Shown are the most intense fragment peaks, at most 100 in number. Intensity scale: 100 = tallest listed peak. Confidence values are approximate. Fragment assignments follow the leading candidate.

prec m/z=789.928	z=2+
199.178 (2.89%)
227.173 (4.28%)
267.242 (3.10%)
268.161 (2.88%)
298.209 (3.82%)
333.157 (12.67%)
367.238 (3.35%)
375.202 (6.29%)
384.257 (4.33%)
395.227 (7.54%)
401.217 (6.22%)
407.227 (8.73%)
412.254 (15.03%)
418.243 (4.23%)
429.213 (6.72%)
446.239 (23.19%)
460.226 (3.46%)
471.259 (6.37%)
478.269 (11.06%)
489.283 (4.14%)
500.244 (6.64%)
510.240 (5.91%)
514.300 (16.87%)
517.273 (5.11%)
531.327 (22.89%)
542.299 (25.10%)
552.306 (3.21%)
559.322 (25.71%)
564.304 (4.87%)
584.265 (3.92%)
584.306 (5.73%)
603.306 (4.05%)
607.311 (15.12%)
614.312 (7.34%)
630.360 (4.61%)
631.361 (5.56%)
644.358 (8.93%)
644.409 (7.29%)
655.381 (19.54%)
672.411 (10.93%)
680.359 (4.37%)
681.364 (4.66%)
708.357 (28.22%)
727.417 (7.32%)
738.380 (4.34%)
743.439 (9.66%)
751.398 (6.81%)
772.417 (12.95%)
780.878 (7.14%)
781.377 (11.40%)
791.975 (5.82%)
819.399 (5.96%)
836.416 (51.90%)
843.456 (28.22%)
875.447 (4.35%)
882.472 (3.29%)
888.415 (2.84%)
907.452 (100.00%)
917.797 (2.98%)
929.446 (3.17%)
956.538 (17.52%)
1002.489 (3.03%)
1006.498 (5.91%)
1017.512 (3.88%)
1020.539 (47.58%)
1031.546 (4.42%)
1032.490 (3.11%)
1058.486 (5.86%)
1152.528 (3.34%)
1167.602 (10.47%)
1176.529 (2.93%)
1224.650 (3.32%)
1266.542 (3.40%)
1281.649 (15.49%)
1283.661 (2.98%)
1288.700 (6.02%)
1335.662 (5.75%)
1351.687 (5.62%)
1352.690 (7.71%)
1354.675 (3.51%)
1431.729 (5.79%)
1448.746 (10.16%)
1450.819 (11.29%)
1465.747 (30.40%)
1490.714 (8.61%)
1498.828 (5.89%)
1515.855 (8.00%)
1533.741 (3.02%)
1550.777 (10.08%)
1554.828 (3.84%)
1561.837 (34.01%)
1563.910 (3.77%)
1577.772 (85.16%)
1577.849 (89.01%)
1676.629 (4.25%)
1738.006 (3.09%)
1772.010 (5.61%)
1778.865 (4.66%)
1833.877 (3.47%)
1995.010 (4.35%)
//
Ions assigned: a2 at 199.178, b2 at 227.173, b3 at 298.209, internal ANF at 333.157, internal NFL at 375.202, a4 at 384.257, b4-NH3 at 395.227, y3 at 407.227, b4 at 412.254, internal LANF at 446.239, y4 at 478.269, a5 at 531.327, b5-NH3 at 542.299, y10-CH4SO^2 at 552.306, b5 at 559.322, y10^2 at 584.306, y5 at 607.311, y6-CH4SO at 644.358, a6 at 644.409, b6-NH3 at 655.381, b6 at 672.411, y6 at 708.357, b7 at 743.439, y7-CH4SO at 772.417, y7-NH3 at 819.399, y7 at 836.416, y8-CH4SO at 843.456, y8 at 907.452, y9-CH4SO at 956.538, y9 at 1020.539, y10 at 1167.602, y11 at 1281.649, y12-NH3 at 1335.662, y12 at 1352.690, y13-NH3 at 1448.746, y13 at 1465.747
First choice: LLANFLAQTEALM(+15.99)K
P(correct): 0.99
Runners-up: none found
Mods: oxidation on M13 | Calculated mass: 1577.8487 Da | Cleavages seen: 11 of 13 | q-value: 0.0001 | Termini: one end was not made by the enzyme | Residues whose order the peaks leave open: L12-K14

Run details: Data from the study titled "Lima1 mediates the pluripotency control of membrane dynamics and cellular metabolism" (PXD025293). The sample was taken from Mus musculus. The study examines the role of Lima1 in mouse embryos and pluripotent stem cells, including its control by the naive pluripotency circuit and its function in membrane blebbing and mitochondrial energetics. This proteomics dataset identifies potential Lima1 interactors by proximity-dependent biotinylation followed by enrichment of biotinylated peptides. Recorded for this sample: treatment: proximity-dependent biotinylation of Lima1 interactors; extract: anti-biotin antibody enrichment of biotinylated peptides. Protease: trypsin. MS/MS acquired on timsTOF Pro. Peaks come from MaxQuant's processed lists, in which most multiply charged fragments are given as 1+.